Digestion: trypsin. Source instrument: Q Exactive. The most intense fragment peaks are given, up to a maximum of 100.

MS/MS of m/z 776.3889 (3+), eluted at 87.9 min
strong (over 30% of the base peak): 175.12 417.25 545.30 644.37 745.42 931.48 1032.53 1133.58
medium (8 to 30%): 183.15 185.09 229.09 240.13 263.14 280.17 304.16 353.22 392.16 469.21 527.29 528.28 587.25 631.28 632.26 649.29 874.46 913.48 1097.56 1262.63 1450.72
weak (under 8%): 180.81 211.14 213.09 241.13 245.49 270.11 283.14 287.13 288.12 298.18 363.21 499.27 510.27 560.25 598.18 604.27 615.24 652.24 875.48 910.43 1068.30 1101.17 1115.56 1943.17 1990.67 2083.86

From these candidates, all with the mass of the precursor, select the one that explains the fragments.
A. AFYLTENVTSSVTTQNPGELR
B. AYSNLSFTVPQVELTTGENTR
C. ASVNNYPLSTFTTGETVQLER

C, that is, ASVNNYPLSTFTTGETVQLER. Compare the matched b and y ions: 2 for A, 1 for B and 11 for C.

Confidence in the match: 99%
Fragment ions: 931.48 -> y(8), 745.42 -> y(6), 175.12 -> y(1), 1133.58 -> y(10), 545.30 -> y(4), 1032.53 -> y(9), 644.37 -> y(5), 417.25 -> y(3), 183.15 -> int(PL-CO), 874.46 -> y(7), 392.16 -> int(NNY), 649.29 -> b(6), 240.13 -> b(3)-H2O, 280.17 -> int(PLS-H2O), 229.09 -> int(NN), 304.16 -> y(2), 632.26 -> b(6)-NH3, 469.21 -> b(5)-NH3, 527.29 -> y(4)-H2O, 528.28 -> y(4)-NH3, 631.28 -> b(6)-H2O, 913.48 -> y(8)-H2O, 1262.63 -> y(11)-H2O, 1450.72 -> y(13)-H2O, 1115.56 -> y(10)-H2O, 211.14 -> int(PL), 298.18 -> int(PLS), 270.11 -> int(TGE-H2O), 287.13 -> y(2)-NH3, 288.12 -> int(TGE)